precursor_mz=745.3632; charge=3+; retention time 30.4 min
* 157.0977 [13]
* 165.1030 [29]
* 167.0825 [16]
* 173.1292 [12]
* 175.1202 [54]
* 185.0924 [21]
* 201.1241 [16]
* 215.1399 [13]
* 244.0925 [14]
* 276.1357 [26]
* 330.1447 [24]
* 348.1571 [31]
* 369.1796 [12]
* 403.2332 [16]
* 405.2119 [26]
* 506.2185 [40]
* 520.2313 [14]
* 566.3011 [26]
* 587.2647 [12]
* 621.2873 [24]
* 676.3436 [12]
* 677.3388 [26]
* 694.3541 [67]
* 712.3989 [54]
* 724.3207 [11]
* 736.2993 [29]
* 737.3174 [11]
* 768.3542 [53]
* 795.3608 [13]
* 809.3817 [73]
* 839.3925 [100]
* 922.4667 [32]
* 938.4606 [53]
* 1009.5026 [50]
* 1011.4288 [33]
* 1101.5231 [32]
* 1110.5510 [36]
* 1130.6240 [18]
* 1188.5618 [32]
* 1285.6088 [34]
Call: FQSSHHATDITSLDQYVER, confident
Molecular formula: C96H144N28O34
Mass error: +12.4 ppm
Bonds covered: 13 of 18
Neutral mass: 2233.068 Da
Residues whose order the peaks leave open: F1-Q2, S3-H5, T8-D9, V17-E18
What each peak is: 173.1292 int. SL-CO | 175.1202 y1 | 201.1241 int. SL | 215.1399 int. IT | 244.0925 int. DQ | 276.1357 b2 | 403.2332 y3 | 506.2185 b9++ | 566.3011 y4 | 587.2647 b5 | 676.3436 y5-H2O | 677.3388 y5-NH3 | 694.3541 y5 | 724.3207 b6 | 795.3608 b7 | 809.3817 y6 | 922.4667 y7 | 1009.5026 y8 | 1011.4288 b9 | 1110.5510 y9

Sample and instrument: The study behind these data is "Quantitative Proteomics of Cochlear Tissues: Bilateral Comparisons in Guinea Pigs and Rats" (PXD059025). Organisms in this study: Rattus norvegicus and Cavia porcellus. Conditions of this sample: run type: fraction series; material: cochlea (whole tissue); health: healthy; extract: SDS-PAGE in-gel trypsin digest; fraction: gel slice 3. The digest was prepared with trypsin. Mass spectrometer: Q Exactive. Fragmentation method: HCD.